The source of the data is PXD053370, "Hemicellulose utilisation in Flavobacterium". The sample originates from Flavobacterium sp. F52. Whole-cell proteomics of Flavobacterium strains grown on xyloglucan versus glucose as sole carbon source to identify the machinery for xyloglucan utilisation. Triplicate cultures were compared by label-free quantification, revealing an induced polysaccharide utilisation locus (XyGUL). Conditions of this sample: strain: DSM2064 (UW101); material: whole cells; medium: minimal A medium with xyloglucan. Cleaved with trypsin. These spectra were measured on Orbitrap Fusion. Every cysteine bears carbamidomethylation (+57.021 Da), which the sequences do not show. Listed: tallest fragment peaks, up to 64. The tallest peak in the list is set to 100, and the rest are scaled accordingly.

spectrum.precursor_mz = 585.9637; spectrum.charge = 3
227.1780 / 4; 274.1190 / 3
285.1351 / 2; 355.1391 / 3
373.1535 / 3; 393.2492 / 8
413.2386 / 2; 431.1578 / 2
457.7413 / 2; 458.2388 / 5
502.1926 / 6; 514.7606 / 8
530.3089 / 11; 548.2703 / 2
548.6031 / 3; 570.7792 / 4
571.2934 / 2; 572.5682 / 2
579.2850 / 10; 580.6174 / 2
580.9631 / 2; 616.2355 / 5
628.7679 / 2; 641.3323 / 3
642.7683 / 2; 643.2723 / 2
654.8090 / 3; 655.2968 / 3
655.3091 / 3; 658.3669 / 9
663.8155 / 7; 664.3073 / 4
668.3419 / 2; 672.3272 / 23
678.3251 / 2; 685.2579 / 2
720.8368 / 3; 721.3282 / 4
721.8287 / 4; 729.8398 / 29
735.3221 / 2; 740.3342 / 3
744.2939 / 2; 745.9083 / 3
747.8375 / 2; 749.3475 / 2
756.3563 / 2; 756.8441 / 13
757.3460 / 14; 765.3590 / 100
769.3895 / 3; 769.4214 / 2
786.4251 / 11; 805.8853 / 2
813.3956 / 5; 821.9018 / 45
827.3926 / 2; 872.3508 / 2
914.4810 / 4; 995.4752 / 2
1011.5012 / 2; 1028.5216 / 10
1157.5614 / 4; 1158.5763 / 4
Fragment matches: {"y3": 393.2492, "y4": 530.3089, "y5": 658.3669, "y6": 786.4251, "y7": 914.4810, "y7^2": 457.7413, "y8": 1028.5216, "y8^2": 514.7606, "y9": 1157.5614, "y9^2": 579.2850, "y10^2": 672.3272, "y11^2": 729.8398, "y12^2": 765.3590, "y13^2": 821.9018, "y13^3": 548.2703, "b2": 227.1780, "b4": 413.2386, "y5-NH3": 641.3323, "y6-NH3": 769.3895, "y8-NH3": 1011.5012, "y9-NH3^2": 570.7792, "y10-NH3^2": 663.8155, "y11-H2O^2": 720.8368, "y11-NH3^2": 721.3282, "y12-H2O^2": 756.3563, "y12-NH3^2": 756.8441, "y13-NH3^2": 813.3956, "internal HF": 285.1351, "internal DWE": 431.1578, "internal ADWE": 502.1926, "y13^3+i": 548.6031, "y11-NH3^2+i": 721.8287, "y12-NH3^2+i": 757.3460}
Rank 1: ILADWENQQQHFVK 99%
Formula: C80H118N22O23
Calculated mass: 1754.8740 Da
Error: -2.7 ppm
Share of listed intensity explained: 82%
Backbone bonds with an ion: 11 of 13
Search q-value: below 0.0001